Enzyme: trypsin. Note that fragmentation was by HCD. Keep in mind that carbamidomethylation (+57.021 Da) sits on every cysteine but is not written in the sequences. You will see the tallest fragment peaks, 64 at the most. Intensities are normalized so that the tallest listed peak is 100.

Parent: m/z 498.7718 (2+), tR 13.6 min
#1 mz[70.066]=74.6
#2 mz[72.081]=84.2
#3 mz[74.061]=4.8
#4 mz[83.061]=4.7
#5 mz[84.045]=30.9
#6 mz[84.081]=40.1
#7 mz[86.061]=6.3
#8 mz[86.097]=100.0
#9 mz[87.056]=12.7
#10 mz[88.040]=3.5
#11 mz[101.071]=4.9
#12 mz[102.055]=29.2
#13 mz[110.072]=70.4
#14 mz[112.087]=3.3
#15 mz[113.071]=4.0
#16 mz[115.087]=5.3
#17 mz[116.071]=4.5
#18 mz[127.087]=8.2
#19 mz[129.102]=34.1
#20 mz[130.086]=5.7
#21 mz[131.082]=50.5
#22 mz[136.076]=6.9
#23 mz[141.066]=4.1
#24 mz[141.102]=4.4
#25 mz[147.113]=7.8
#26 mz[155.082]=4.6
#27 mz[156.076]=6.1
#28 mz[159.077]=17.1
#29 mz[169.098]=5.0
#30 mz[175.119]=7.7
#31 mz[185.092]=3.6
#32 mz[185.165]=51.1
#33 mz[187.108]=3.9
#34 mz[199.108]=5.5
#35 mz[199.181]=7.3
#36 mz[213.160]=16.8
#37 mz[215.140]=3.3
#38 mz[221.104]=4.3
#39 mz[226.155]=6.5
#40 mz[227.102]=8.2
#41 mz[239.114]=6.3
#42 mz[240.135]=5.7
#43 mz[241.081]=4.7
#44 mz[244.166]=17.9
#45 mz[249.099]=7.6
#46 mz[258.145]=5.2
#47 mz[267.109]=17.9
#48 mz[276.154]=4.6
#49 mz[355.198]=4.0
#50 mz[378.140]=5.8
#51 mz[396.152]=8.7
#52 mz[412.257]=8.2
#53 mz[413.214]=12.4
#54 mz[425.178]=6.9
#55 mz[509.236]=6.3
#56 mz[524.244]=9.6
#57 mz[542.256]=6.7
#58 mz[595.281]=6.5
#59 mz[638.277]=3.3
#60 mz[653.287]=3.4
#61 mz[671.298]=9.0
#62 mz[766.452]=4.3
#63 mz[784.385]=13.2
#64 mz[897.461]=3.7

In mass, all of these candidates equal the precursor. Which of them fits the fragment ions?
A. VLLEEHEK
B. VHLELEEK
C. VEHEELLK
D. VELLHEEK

VLLEEHEK (A). Matched b and y ions per candidate: 8 for A, 4 for B, 2 for C and 4 for D.

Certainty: confident
Explained peaks: 147.11 y1; 276.15 y2; 413.21 y3; 542.26 y4; 671.30 y5; 784.39 y6; 897.46 y7; 213.16 b2; 129.10 y1-18; 130.09 y1-17; 258.15 y2-18; 524.24 y4-18; 653.29 y5-18; 185.17 a2; 239.11 internal EH-28; 249.10 internal EH-18; 267.11 internal EH; 378.14 internal EEH-18; 396.15 internal EEH; 509.24 internal LEEH; 72.08 immonium V; 84.05 immonium E-18; 84.08 immonium K-17; 86.10 immonium L/I; 102.06 immonium E; 110.07 immonium H